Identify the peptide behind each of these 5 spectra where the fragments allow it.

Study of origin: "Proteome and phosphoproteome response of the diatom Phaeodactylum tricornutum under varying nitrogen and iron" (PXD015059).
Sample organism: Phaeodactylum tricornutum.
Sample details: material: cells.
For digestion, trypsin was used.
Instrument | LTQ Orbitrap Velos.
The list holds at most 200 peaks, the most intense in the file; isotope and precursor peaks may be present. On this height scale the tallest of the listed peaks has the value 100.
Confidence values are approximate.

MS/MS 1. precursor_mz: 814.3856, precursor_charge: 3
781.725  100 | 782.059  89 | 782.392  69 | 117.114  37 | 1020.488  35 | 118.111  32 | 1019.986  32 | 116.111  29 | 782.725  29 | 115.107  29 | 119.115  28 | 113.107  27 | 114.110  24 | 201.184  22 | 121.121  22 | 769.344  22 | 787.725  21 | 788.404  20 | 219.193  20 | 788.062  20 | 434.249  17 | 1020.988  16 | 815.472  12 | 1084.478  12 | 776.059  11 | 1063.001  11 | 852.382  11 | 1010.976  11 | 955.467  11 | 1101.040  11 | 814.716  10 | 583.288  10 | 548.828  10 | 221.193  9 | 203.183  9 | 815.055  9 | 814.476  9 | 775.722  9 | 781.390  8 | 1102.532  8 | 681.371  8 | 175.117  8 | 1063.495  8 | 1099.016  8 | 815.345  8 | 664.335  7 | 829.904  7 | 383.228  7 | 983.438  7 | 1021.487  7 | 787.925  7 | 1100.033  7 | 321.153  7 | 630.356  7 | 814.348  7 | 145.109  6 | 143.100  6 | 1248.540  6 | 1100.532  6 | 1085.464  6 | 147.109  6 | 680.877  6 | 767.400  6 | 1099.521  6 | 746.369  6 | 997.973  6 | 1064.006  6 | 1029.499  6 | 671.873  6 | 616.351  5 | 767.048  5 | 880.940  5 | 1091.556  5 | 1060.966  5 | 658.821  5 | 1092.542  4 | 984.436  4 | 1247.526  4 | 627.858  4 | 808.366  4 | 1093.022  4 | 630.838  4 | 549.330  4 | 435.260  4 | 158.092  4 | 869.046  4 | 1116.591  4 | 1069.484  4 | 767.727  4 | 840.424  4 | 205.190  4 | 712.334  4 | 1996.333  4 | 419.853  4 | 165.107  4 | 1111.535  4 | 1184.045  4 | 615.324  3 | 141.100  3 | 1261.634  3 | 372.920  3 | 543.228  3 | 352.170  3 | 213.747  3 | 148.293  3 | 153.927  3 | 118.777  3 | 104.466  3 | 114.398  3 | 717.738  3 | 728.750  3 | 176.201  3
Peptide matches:
1. [+304.2054]-ETEK[+304.2054]YTMT[+79.9663]GETGSYR, probability 0.80
2. [+304.2054]-ETEK[+304.2054]YT[+79.9663]MTGETGSYR, probability 0.15
Taxon: Phaeodactylum tricornutum
Fragment assignments for the leading candidate:
781.725: parent-H3PO4(3+)
782.059: parent-H3PO4(3+) iso1
782.392: parent-H3PO4(3+) iso2
117.114: tag reporter
118.111: tag reporter
116.111: tag reporter
782.725: parent-H3PO4(3+) iso3
115.107: tag reporter
119.115: tag reporter
113.107: tag reporter
114.110: tag reporter
121.121: tag reporter
769.344: y7
434.249: b1
1084.478: y10-H3PO4
852.382: y8-H3PO4
955.467: y14-H3PO4(2+)
583.288: y5
548.828: b4(2+)
175.117: y1
664.335: b3
983.438: y9-H3PO4
787.925: b8-H3PO4(2+)
321.153: y2-NH3
630.356: b5(2+)
1248.540: y11-H3PO4 iso1
680.877: b6(2+)
671.873: b6-H2O(2+)
880.940: b10-H3PO4(2+)
984.436: y9-H3PO4 iso1
1247.526: y11-H3PO4
808.366: parent-H2O(3+)
549.330: b4(2+) iso1
158.092: y1-NH3
840.424: y12-H3PO4(2+)
712.334: y6

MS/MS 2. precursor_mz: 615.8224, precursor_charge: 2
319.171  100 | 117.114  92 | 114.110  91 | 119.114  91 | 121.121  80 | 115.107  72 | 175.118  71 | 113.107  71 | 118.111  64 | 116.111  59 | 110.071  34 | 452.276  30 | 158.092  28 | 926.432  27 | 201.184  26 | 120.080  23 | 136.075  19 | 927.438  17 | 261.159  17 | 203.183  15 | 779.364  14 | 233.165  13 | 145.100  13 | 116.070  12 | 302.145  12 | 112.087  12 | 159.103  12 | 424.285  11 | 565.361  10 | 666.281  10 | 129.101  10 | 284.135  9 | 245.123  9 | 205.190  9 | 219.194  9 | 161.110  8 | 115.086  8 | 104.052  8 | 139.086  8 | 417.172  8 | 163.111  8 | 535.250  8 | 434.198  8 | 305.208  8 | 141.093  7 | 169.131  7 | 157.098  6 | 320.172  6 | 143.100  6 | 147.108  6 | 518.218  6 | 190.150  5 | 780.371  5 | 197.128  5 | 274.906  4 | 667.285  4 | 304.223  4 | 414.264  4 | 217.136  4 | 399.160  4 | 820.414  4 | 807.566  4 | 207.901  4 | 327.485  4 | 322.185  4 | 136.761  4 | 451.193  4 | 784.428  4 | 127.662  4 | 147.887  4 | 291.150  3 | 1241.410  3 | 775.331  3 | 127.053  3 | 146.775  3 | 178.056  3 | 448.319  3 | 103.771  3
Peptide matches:
1. [+304.2054]-FLMTDGSR, probability 0.99
PTMs: an iTRAQ 8-plex tag on the N-terminus
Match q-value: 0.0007
Taxon: Phaeodactylum tricornutum
Order not shown by the fragments: G6-S7
Fragment assignments:
319.171: y3
117.114: tag reporter
114.110: tag reporter
119.114: tag reporter
121.121: tag reporter
115.107: tag reporter
175.118: y1
113.107: tag reporter
118.111: tag reporter
116.111: tag reporter
452.276: b1
158.092: y1-NH3
779.364: y7
302.145: y3-NH3
112.087: imm(R-NH3)
424.285: a1
565.361: b2
666.281: y6
245.123: y2-NH3
104.052: imm(M)
417.172: y4-NH3
535.250: y5
434.198: y4
305.208: cleaved tag
320.172: y3 iso1
518.218: y5-NH3
780.371: y7 iso1
667.285: y6 iso1

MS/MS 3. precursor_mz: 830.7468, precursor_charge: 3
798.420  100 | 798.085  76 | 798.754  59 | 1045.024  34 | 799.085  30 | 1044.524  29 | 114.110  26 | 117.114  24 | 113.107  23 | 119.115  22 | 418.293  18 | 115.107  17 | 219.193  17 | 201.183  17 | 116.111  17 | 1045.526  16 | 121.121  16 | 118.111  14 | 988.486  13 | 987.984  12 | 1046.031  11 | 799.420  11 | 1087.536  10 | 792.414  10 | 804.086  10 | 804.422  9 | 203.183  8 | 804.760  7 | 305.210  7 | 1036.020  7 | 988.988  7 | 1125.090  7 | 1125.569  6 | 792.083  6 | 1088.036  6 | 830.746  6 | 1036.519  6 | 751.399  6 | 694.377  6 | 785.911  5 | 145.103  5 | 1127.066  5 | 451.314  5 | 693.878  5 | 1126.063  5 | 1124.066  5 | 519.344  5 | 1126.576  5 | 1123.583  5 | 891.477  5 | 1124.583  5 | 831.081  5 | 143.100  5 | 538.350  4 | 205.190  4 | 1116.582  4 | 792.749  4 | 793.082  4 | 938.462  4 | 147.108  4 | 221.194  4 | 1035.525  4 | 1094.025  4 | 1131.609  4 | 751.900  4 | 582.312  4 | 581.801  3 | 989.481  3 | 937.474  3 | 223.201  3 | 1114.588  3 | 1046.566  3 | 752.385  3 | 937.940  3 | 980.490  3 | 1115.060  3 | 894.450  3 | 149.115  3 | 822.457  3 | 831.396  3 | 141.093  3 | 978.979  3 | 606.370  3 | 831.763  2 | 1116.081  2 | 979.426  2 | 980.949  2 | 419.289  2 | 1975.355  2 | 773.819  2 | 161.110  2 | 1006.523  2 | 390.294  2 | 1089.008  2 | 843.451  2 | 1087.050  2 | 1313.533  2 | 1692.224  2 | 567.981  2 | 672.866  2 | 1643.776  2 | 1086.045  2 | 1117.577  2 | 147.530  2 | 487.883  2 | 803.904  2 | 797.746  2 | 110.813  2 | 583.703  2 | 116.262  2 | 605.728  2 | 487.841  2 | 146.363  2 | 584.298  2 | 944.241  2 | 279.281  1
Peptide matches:
1. [+304.2054]-LTSTDS[+79.9663]DRVSGNSTFSK[+304.2054], probability 0.98
PTMs: an iTRAQ 8-plex tag on the N-terminus, phosphorylation on S6 and an iTRAQ 8-plex tag on K17
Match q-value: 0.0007
Taxon: Phaeodactylum tricornutum
Order not shown by the fragments: T4-D5, R8-V9, S10-F15
Fragment assignments:
798.420: parent-H3PO4(3+) iso1
798.085: parent-H3PO4(3+)
798.754: parent-H3PO4(3+) iso2
799.085: parent-H3PO4(3+) iso3
114.110: tag reporter
117.114: tag reporter
113.107: tag reporter
119.115: tag reporter
418.293: b1
115.107: tag reporter
116.111: tag reporter
121.121: tag reporter
118.111: tag reporter
988.486: y16-H3PO4(2+) iso1
987.984: y16-H3PO4(2+)
305.210: cleaved tag
988.988: y16-H3PO4(2+) iso2
830.746: parent(3+)
751.399: y11(2+)
694.377: y10(2+) iso1
785.911: y12-H3PO4(2+)
451.314: y1
693.878: y10(2+)
519.344: b2
891.477: b6-H3PO4
831.081: parent(3+) iso1
538.350: y2
1131.609: y8
751.900: y11(2+) iso1
581.801: b8-H3PO4(2+)
989.481: y16-H3PO4(2+) iso3
937.474: y15-H3PO4(2+)
1114.588: y8-NH3
822.457: b5
606.370: b3
390.294: a1
803.904: b13-H3PO4(2+)

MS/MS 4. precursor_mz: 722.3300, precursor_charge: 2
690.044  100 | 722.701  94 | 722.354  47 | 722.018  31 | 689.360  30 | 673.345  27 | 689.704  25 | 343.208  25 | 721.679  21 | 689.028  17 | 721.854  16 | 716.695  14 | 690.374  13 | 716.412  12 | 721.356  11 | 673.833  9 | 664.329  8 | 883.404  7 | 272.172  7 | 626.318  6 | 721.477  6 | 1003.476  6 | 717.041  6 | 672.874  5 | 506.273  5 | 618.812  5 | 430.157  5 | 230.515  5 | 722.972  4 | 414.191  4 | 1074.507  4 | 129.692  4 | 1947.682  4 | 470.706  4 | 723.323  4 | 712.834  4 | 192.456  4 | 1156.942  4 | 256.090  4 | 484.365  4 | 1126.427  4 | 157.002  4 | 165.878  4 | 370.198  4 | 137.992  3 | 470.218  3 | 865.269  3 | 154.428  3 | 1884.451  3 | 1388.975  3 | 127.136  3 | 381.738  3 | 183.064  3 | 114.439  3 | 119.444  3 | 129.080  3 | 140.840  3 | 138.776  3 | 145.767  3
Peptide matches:
1. [+42.0106]-SSGSSLS[+79.9663]PLYAPR, probability 0.85
2. anything else, probability 0.15
PTMs: acetylation on the N-terminus and phosphorylation on S7
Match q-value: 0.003
Order not shown by the fragments: S1-L6, P8-L9, P12-R13
Fragment assignments:
673.345: parent-H3PO4(2+)
343.208: y3
716.412: y6
883.404: y7
272.172: y2
1003.476: b10-H3PO4
506.273: y4
430.157: b5-H2O
1074.507: b11-H3PO4
256.090: b3-H2O

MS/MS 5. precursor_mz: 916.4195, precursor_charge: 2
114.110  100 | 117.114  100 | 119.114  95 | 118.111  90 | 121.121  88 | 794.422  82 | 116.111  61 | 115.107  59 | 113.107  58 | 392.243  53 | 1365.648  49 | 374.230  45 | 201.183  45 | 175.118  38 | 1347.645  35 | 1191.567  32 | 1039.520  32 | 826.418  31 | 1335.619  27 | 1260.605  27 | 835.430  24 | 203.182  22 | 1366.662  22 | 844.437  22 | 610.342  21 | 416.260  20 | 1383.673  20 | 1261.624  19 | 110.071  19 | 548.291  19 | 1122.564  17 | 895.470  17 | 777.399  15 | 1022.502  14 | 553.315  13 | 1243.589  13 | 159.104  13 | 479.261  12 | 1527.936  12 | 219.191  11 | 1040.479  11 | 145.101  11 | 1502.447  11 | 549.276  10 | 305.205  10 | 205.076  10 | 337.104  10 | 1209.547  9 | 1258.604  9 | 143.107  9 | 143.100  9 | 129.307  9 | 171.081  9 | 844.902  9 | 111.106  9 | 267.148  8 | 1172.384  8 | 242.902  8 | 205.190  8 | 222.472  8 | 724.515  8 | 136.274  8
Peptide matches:
1. [+304.2054]-SSS[+79.9663]M[+15.9949]GSTPSGHGIAR, probability 0.55
2. [+304.2054]-SS[+79.9663]SM[+15.9949]GSTPSGHGIAR, probability 0.35
3. [+304.2054]-S[+79.9663]SSM[+15.9949]GSTPSGHGIAR, probability 0.05
Taxon: Phaeodactylum tricornutum
Fragment assignments for the leading candidate:
114.110: tag reporter
117.114: tag reporter
119.114: tag reporter
118.111: tag reporter
121.121: tag reporter
794.422: y8
116.111: tag reporter
115.107: tag reporter
113.107: tag reporter
392.243: b1
175.118: y1
1039.520: y11
610.342: y6
416.260: y4
110.071: imm(H)
548.291: b3-H3PO4
1122.564: y12-CH4SO
895.470: y9
777.399: y8-NH3
1022.502: y11-NH3
553.315: y5
549.276: internal PSGHGI